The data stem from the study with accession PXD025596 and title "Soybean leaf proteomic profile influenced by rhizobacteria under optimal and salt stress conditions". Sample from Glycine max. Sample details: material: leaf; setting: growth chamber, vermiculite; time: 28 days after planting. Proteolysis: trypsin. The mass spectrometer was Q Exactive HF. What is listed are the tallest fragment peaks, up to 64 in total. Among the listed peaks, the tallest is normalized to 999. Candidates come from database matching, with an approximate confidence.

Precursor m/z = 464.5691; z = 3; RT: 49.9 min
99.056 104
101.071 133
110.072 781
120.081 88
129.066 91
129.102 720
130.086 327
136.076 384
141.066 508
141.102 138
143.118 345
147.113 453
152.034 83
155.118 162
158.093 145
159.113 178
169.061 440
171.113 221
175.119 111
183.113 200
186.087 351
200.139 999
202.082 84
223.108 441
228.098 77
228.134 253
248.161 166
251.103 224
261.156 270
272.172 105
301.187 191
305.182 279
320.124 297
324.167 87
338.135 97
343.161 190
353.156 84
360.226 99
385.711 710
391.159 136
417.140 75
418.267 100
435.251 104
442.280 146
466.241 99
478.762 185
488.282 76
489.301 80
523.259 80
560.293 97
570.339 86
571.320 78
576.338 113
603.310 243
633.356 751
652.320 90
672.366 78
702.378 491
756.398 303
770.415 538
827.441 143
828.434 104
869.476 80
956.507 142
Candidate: ANSYSVHGSALGTK
Probability: 0.99
Modified residues: none | Formula: C59H94N18O21 | Precursor error: +1.0 ppm | Explained intensity: 59% | Backbone bonds with an ion: 12 of 13 | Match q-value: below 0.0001
What each peak is: 110.072 Imm-H; 129.102 y1-H2O; 130.086 y1-NH3; 136.076 Imm-Y; 143.118 int(LG-CO); 147.113 y1; 158.093 a2; 169.061 b2-NH3; 171.113 int(LG); 186.087 b2; 202.082 int(NS); 223.108 int(SY-CO); 248.161 y2; 251.103 int(SY); 305.182 y3; 320.124 int(SYS-H2O); 324.167 int(SVH); 338.135 int(SYS); 353.156 int(HGSA); 385.711 y8++; 418.267 y4; 478.762 y10++; 489.301 y5; 560.293 y11++; 576.338 y6; 633.356 y7; 652.320 y13-NH3++; 770.415 y8; 869.476 y9; 956.507 y10